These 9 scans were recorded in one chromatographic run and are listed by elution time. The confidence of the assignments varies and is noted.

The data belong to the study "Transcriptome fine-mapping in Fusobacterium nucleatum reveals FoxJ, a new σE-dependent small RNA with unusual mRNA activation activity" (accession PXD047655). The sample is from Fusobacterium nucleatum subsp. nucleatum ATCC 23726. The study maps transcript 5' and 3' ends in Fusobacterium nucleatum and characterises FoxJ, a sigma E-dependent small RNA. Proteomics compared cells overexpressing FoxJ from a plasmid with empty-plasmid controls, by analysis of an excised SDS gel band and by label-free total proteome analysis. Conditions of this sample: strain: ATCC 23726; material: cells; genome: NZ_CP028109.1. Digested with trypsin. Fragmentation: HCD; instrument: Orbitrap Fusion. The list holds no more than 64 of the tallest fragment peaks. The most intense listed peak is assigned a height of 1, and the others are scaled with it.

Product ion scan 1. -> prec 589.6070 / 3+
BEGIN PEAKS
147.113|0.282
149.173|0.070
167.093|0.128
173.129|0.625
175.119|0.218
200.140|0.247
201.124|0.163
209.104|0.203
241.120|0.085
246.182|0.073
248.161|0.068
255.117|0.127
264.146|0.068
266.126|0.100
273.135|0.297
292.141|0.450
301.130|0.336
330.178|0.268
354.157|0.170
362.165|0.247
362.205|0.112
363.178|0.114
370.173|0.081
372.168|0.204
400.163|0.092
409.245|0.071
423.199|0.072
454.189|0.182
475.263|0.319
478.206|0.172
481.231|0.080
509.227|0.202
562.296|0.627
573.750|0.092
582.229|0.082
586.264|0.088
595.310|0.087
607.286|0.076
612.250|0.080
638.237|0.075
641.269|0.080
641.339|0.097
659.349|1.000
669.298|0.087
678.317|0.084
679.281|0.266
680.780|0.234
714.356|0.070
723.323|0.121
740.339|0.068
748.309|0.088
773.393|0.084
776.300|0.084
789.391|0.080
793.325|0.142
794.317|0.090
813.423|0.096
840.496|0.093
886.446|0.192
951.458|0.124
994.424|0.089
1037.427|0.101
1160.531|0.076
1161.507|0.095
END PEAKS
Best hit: SLDPH[+57.0215]ASNDNPSSNVR
P(correct): 70%
Not ruled out: none found
Assigned peaks: y6 at 659.349, y5 at 562.296, a2 at 173.129, y4 at 475.263, y5-NH3++ at 273.135, y6++ at 330.178, PH[+57.0215]ASND internal at 679.281, y1 at 175.119, DPH[+57.0215]A internal at 478.206, b2 at 201.124, PH[+57.0215]A internal at 363.178, y6-H2O at 641.339, b9 at 994.424, y12-NH3++ at 669.298, b6 at 678.317, y7 at 773.393, b5 at 607.286, y11 at 1160.531

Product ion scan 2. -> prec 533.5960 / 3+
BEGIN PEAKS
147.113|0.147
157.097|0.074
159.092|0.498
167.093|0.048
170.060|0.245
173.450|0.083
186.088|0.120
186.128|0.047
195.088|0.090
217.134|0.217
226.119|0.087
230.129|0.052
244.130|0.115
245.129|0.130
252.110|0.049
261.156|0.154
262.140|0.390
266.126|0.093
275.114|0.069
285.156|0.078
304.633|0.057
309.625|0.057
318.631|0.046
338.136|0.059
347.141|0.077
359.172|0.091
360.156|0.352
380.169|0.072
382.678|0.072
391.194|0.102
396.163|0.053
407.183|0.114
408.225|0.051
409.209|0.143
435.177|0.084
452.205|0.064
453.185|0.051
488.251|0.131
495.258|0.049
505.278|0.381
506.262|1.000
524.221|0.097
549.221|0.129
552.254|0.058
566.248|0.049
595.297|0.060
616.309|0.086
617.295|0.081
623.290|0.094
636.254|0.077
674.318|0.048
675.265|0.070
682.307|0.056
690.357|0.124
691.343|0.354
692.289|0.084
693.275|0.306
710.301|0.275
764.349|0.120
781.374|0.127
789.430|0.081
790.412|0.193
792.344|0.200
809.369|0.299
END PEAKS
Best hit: WAGHNSGVVGQPFN[+0.9840]K
P(correct): 90%
Not ruled out: WAGHNSGVVGQ[+0.9840]PFNK (prob. 5%)
Matched intensity: 72% | Backbone bonds with an ion: 9 of 14
Assigned peaks (first sequence): y4 at 506.262, imm(W) at 159.092, y2 at 262.140, y6 at 691.343, PFN[+0.9840] internal at 360.156, b7-NH3 at 693.275, b8 at 809.369, b7 at 710.301, PF-CO internal at 217.134, b8-NH3 at 792.344, y7 at 790.412, y1 at 147.113, y3 at 409.209, y4-H2O at 488.251, PF internal at 245.129, b5-NH3 at 549.221, a8 at 781.374, GQ internal at 186.088, y2-H2O at 244.130, AGH internal at 266.126, GH internal at 195.088, QP internal at 226.119, b7-H2O at 692.289, y5-NH3 at 617.295, VGQ internal at 285.156, b7-NH3++ at 347.141, b6-NH3 at 636.254, GV internal at 157.097, AGHN internal at 380.169, b5-NH3++ at 275.114, b4 at 452.205, a7 at 682.307, GHNS internal at 396.163, a2 at 230.129, HN internal at 252.110, b5 at 566.248, y6-NH3 at 674.318, GH-CO internal at 167.093, b6-NH3++ at 318.631

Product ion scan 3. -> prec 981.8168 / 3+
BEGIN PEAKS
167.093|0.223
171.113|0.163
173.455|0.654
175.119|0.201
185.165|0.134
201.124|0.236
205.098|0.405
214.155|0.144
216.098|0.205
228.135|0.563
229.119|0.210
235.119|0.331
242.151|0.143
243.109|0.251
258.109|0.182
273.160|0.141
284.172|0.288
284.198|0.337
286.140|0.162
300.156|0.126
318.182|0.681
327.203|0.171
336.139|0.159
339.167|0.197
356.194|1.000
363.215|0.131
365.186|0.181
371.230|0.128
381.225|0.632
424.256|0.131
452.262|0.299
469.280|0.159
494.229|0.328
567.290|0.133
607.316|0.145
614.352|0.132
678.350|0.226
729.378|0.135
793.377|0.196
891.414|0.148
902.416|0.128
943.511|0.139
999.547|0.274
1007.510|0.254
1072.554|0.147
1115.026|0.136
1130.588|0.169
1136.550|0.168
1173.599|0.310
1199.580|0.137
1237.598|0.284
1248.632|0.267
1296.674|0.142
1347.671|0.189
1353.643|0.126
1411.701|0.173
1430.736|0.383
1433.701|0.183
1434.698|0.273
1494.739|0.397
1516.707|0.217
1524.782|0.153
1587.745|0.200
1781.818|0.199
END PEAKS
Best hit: FGIVEGLMTTIH[+57.0215]AYTNDQNTLDAPHK
P(correct): 40%
Not ruled out: none found
Assigned peaks: b3 at 318.182, y3 at 381.225, b2 at 205.098, y4 at 452.262, y2 at 284.172, b22-H2O++ at 1237.598, y13 at 1516.707, y14 at 1587.745, y15 at 1781.818, VEG internal at 286.140, y15++ at 891.414, y21++ at 1199.580, y5 at 567.290, y3-H2O at 363.215, EGL internal at 300.156, y12 at 1353.643

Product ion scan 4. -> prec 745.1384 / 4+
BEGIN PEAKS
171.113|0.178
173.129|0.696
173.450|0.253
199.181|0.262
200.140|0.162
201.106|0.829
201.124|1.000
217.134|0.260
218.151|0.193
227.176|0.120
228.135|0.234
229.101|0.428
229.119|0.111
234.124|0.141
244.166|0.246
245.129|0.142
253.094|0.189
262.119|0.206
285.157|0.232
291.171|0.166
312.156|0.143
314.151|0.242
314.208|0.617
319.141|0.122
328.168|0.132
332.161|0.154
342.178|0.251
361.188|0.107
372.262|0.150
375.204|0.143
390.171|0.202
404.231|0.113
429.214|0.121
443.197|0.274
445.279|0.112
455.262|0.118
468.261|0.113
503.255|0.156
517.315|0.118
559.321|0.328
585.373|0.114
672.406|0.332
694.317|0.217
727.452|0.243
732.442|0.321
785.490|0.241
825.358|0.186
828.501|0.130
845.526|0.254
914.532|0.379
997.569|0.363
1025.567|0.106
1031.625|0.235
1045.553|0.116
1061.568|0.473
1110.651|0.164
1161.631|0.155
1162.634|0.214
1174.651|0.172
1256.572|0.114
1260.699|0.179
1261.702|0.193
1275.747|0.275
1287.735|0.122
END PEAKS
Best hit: IGNFMN[+0.9840]GEVHGVPTFTPFSVIFNVKPK
P(correct): 90%
Not ruled out: none found
Matched intensity: 15% | Backbone bonds with an ion: 10 of 26
Assigned peaks: y6 at 732.442, y11 at 1275.747, y7 at 845.526, y2 at 244.166, y9 at 1031.625, b3 at 285.157, b2 at 171.113, y3 at 372.262, y7-NH3 at 828.501, y5 at 585.373, b12 at 1256.572

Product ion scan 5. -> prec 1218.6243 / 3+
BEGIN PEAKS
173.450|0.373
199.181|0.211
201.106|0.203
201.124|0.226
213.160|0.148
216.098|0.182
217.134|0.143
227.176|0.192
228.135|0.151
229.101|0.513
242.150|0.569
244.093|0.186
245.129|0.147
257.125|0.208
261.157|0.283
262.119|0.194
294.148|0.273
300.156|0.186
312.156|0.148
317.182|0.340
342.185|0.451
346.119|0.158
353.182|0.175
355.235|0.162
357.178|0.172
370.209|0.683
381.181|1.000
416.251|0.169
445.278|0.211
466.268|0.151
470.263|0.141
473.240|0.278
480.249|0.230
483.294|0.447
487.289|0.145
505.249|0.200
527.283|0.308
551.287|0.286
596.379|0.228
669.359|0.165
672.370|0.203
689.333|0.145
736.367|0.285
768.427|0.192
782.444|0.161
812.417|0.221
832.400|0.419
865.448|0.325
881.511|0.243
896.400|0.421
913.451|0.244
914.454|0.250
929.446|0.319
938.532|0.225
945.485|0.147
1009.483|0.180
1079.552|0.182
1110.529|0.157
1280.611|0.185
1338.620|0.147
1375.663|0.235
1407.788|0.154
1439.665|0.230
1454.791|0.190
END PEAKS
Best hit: LQQLIDAVGIENIPMIYTTVTNNTIC[+57.0215]GQAVSM[+15.9949]K as its M+2 isotope
P(correct): 95%
Not ruled out: none found
Matched intensity: 71% | Backbone bonds with an ion: 18 of 32 | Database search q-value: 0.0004
Assigned peaks: y3 at 381.181, b3 at 370.209, b2 at 242.150, PM internal at 229.101, IPM internal at 342.185, b4 at 483.294, y8 at 896.400, y8-CH4SO at 832.400, y3-CH4SO at 317.182, y5 at 551.287, y7 at 736.367, y2 at 294.148, b8 at 881.511, y13-CH4SO at 1375.663, y4 at 480.249, y13 at 1439.665, b5 at 596.379, TV internal at 201.124, b9 at 938.532, LI-CO internal at 199.181, QQ internal at 257.125, y7-CH4SO at 672.370, PM-CO internal at 201.106, y9++ at 505.249, LI internal at 227.176, IDA internal at 300.156, EN internal at 244.093, TN internal at 216.098, y9 at 1009.483, b3-NH3 at 353.182, IEN internal at 357.178, y4-CH4SO at 416.251, QLI internal at 355.235, b7 at 782.444, C[+57.0215]GQ internal at 346.119, y10 at 1110.529, b13 at 1407.788, b4-NH3 at 466.268, NI internal at 228.135, y12 at 1338.620, y9-CH4SO at 945.485, y5-CH4SO at 487.289, QLID internal at 470.263

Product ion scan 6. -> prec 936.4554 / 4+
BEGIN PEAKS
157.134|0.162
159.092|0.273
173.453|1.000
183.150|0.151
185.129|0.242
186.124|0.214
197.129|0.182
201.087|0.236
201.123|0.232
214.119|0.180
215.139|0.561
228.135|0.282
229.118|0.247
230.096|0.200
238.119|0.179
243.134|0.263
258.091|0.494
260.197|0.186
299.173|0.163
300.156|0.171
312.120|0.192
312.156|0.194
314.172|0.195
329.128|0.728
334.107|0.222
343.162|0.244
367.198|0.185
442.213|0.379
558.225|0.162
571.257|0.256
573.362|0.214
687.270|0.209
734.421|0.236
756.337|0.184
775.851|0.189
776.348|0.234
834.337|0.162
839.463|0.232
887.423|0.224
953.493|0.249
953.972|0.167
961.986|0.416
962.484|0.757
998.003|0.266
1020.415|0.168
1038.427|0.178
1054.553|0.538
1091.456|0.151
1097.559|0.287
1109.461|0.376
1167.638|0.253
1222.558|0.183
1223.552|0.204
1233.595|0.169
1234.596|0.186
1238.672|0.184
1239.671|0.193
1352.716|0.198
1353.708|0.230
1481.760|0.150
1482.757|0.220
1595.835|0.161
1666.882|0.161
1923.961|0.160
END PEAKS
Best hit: ELSMDEFWALNVEAIAPC[+57.0215]ALEN[+0.9840]AITNHEAELIK
P(correct): 45%
Not ruled out: EISMDEFWALNVEAIAPC[+57.0215]ALEN[+0.9840]AITNHEAELIK (prob. 45%)
Assigned peaks (first sequence): y17++ at 962.484, APC[+57.0215] internal at 329.128, a2 at 215.139, y9 at 1054.553, PC[+57.0215] internal at 258.091, IAPC[+57.0215] internal at 442.213, b9 at 1109.461, LN internal at 228.135, imm(W) at 159.092, y18++ at 998.003, b2 at 243.134, PC[+57.0215]ALE internal at 571.257, y10 at 1167.638, y8 at 953.493, VE internal at 229.118, NVE internal at 343.162, AL internal at 185.129, EA internal at 201.087, LS internal at 201.123, y7 at 839.463, y12 at 1353.708, SMD internal at 334.107, y13 at 1482.757, y5 at 573.362, NV-CO internal at 186.124, b6-H2O at 687.270, b10 iso1 at 1223.552, PC[+57.0215]-CO internal at 230.096, EAI internal at 314.172, b3-H2O at 312.156, y11 iso1 at 1239.671, y2 at 260.197, y11 at 1238.672, b10 at 1222.558, NV internal at 214.119, b8 at 1038.427, VEA internal at 300.156, b8-H2O at 1020.415, y17-NH3++ at 953.972, ALN internal at 299.173, AL-CO internal at 157.134, b5-H2O at 558.225, b7-H2O at 834.337, y15 at 1666.882, y14 at 1595.835, y17 at 1923.961, b9-H2O at 1091.456

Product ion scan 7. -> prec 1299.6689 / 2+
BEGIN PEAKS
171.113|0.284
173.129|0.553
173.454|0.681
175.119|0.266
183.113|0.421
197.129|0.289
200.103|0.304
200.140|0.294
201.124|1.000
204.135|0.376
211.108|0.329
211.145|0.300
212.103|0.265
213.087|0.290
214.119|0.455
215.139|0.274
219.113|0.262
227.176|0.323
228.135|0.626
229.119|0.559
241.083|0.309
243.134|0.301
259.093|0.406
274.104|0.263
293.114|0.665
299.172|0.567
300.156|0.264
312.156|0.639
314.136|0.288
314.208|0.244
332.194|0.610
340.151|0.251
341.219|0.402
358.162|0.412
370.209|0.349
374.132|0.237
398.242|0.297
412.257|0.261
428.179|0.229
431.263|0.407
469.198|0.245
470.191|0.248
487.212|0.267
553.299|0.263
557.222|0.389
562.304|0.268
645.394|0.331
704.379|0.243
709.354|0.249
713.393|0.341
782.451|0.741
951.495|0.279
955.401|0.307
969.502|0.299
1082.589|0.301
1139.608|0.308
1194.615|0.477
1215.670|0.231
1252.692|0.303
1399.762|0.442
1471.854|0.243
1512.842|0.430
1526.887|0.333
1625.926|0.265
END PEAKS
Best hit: EVEESN[+0.9840]GNIILFIDEIHTIVGAGK
P(correct): 75%
Not ruled out: EVEESNGN[+0.9840]IILFIDEIHTIVGAGK (prob. 15%)
Assigned peaks (first sequence): a2 at 201.124, y8 at 782.451, VGA internal at 228.135, y4 at 332.194, b2 at 229.119, y13 at 1399.762, y14 at 1512.842, b3 at 358.162, y5 at 431.263, NII internal at 341.219, y2 at 204.135, y7 at 645.394, b2-H2O at 211.108, y11 at 1139.608, b9-H2O at 955.401, y12 at 1252.692, GNII internal at 398.242, y15 at 1625.926, b3-H2O at 340.151, b4-H2O at 469.198, TIV internal at 314.208, SN[+0.9840]GN internal at 374.132

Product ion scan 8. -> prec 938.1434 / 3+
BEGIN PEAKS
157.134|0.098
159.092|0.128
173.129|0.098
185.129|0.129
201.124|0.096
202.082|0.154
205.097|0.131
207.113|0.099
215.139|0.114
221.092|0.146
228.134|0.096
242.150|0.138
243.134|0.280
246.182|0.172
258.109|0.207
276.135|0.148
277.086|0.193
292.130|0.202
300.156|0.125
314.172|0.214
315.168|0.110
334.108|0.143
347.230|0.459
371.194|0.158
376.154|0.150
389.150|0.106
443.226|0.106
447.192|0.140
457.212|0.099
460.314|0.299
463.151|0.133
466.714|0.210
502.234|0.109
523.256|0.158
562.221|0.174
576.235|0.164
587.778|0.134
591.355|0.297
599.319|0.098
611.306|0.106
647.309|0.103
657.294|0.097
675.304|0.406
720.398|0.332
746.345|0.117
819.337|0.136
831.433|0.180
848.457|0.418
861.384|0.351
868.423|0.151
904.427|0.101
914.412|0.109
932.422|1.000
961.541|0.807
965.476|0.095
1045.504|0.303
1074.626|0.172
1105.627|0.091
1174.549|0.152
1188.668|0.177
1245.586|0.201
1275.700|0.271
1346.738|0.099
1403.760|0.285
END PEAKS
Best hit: LGEM[+15.9949]EVWALEAYGASNILQEMLTVK as its M+1 isotope
P(correct): 99%
Not ruled out: none found
Matched intensity: 86% | Backbone bonds with an ion: 21 of 24 | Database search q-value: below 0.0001
Assigned peaks: b8 at 932.422, y8 at 961.541, y3 at 347.230, y7 at 848.457, b6 at 675.304, b7 at 861.384, y6 at 720.398, b9 at 1045.504, y4 at 460.314, y5 at 591.355, y13 at 1403.760, LE internal at 243.134, y11 at 1275.700, ALE internal at 314.172, QE internal at 258.109, AYG internal at 292.130, b11 at 1245.586, EM[+15.9949] internal at 277.086, y7-NH3 at 831.433, y10 at 1188.668, y9 at 1074.626, y2 at 246.182, b5 at 576.235, LQE internal at 371.194, SN internal at 202.082, b10 at 1174.549, b8-CH4SO at 868.423, M[+15.9949]EV internal at 376.154, YG internal at 221.092, GEM[+15.9949] internal at 334.108, b4 at 447.192, LQ internal at 242.150, GEM[+15.9949]E internal at 463.151, AL internal at 185.129, imm(W) at 159.092, b3 at 300.156, LT internal at 215.139, SNI internal at 315.168, b8-H2O at 914.412, LQEM internal at 502.234, b6-CH4SO at 611.306, QEM internal at 389.150, a6 at 647.309, a8 at 904.427, y12 at 1346.738, TV-CO internal at 173.129, AL-CO internal at 157.134, b6-H2O at 657.294, NI internal at 228.134, TV internal at 201.124

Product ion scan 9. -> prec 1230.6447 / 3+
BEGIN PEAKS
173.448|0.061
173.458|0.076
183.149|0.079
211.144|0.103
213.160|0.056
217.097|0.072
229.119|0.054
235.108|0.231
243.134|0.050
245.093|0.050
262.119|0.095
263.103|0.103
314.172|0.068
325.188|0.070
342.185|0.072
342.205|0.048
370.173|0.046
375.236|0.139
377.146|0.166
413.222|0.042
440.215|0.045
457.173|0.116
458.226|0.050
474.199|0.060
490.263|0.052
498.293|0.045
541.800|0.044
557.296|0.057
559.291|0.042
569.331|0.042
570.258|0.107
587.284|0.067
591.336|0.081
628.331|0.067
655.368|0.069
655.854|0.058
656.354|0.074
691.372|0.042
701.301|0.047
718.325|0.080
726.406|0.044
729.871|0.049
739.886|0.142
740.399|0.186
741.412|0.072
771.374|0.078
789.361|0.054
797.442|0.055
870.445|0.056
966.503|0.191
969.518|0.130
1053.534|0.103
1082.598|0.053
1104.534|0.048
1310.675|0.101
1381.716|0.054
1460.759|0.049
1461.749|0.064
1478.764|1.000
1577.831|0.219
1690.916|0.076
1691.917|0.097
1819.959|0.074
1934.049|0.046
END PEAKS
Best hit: NFN[+0.9840]PLMATAADVVIVEALEIVPAGSLSPEHLDISR
P(correct): 90%
Not ruled out: N[+0.9840]FNPLMATAADVVIVEALEIVPAGSLSPEHLDISR (prob. 5%)
Matched intensity: 74% | Backbone bonds with an ion: 17 of 34
Assigned peaks (first sequence): y14 at 1478.764, FN[+0.9840]-CO internal at 235.108, y15 at 1577.831, y8 at 966.503, y6 at 740.399, b3 at 377.146, y14++ at 739.886, y3 at 375.236, b4-NH3 at 457.173, b5-NH3 at 570.258, PL internal at 211.144, FN[+0.9840] internal at 263.103, y9 at 1053.534, y12 at 1310.675, y16 iso1 at 1691.917, b2 at 262.119, b6 at 718.325, PL-CO internal at 183.149, y16 at 1690.916, y17 at 1819.959, PLM internal at 342.185, VPAG internal at 325.188, DVV internal at 314.172, b5 at 587.284, y14-NH3 at 1461.749, b4 at 474.199, VI internal at 213.160, VE internal at 229.119, y13 at 1381.716, b7 at 789.361, y4 at 490.263, b2-NH3 at 245.093, LE internal at 243.134, y14-H2O at 1460.759, IVE internal at 342.205, b6-NH3 at 701.301, a5 at 559.291, PLMA internal at 413.222